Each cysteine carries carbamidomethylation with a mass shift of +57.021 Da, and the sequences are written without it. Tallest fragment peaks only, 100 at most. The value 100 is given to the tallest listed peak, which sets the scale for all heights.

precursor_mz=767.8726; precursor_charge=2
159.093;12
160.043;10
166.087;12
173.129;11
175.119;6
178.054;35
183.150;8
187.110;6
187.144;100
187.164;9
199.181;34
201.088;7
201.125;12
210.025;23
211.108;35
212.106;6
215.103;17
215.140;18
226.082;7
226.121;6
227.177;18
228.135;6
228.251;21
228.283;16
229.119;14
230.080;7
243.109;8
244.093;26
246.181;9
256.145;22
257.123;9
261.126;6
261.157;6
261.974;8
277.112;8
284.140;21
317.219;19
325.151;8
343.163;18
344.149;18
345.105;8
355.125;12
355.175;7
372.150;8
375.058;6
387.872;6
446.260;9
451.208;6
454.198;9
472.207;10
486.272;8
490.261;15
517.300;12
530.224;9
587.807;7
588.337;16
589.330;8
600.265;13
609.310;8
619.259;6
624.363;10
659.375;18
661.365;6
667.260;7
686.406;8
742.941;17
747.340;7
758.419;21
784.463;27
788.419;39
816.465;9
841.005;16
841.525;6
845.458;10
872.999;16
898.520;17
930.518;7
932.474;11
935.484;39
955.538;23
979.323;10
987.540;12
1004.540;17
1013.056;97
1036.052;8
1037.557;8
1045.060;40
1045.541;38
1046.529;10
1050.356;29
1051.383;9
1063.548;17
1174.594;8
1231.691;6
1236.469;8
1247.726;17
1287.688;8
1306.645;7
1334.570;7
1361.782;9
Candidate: [+42.0106]-SVDQQFEAAAEAVK
Estimated confidence: 0.99
Lower-ranked matches: none
Elemental formula: C66H103N17O25
Precursor error: -0.3 ppm
Bond coverage: 11 of 13
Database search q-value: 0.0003
Source protein: Acyl-CoA-binding protein homolog isoform X2 (LOC112461030, A0A6J1QMR2)
Position in protein: 2-15
Peaks accounted for:
mz,ion
935.484,y9
788.419,y8
1045.541,y10-H2O
211.108,b2-H2O
317.219,y3
659.375,y7
343.163,internal VDQ
344.149,b3
1063.548,y10
588.337,y6
229.119,b2
600.265,b5
517.300,y5
201.125,a2
472.207,b4
1046.529,y10-NH3
454.198,b4-H2O
446.260,y4
246.181,y2
747.340,b6
1306.645,y12

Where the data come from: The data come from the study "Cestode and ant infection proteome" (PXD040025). Organism(s): Temnothorax nylanderi. Proteolytic enzyme: trypsin. Measured on Q Exactive HF (HCD).